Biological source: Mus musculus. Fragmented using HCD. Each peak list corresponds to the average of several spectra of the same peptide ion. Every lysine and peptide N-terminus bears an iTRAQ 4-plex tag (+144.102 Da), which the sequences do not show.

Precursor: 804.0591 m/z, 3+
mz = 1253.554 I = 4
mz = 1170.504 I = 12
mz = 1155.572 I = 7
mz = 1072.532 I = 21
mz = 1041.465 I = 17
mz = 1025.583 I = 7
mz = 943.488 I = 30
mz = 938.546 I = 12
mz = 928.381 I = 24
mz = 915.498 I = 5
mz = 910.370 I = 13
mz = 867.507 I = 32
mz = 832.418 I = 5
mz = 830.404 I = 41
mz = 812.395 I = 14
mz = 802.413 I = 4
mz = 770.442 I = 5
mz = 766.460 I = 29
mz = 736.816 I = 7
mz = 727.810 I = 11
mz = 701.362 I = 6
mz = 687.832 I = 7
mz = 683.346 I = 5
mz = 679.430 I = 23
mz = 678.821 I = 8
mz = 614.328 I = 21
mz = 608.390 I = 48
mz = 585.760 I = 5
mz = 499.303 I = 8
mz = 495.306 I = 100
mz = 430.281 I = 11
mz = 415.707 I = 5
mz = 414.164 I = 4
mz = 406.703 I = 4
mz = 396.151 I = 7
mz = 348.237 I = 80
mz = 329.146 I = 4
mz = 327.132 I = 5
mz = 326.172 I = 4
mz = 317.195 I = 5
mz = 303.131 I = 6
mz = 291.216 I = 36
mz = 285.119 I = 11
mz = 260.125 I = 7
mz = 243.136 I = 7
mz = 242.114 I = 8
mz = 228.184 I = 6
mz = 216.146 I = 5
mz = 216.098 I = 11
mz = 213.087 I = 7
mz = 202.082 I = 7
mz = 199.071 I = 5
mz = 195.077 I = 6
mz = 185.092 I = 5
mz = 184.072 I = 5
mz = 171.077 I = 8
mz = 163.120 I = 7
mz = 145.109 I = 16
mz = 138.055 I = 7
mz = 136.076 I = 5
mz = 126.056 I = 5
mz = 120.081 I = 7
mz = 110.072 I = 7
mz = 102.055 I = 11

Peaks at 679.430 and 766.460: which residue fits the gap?
Subtraction gives 87.030, which matches the residue mass of serine (S) (87.032).

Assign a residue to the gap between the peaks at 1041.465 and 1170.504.
The difference is 129.039, which corresponds to glutamate (E), residue mass 129.043.

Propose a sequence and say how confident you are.
ATLS(ph)DSEIETNSATSAIFGK (strong)

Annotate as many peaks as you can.
102.055 imm E, 120.081 imm F, 145.109 cleaved tag, 184.072 internal NS-H2O, 202.082 internal NS, 216.098 internal TN, 216.146 b1, 242.114 internal SAT-H2O, 243.136 internal EI, 260.125 internal SAT, 285.119 internal TNS-H2O, 291.216 y1, 303.131 internal TNS, 317.195 b2, 348.237 y2, 430.281 b3, 495.306 y3, 499.303 b4-H3PO4, 608.390 y4, 614.328 b5-H3PO4, 679.430 y5, 701.362 b6-H3PO4, 766.460 y6, 830.404 b7-H3PO4, 867.507 y7, 910.370 b7-H2O, 928.381 b7, 938.546 y8, 943.488 b8-H3PO4, 1025.583 y9, 1041.465 b8, 1072.532 b9-H3PO4, 1170.504 b9, 1253.554 b10-H2O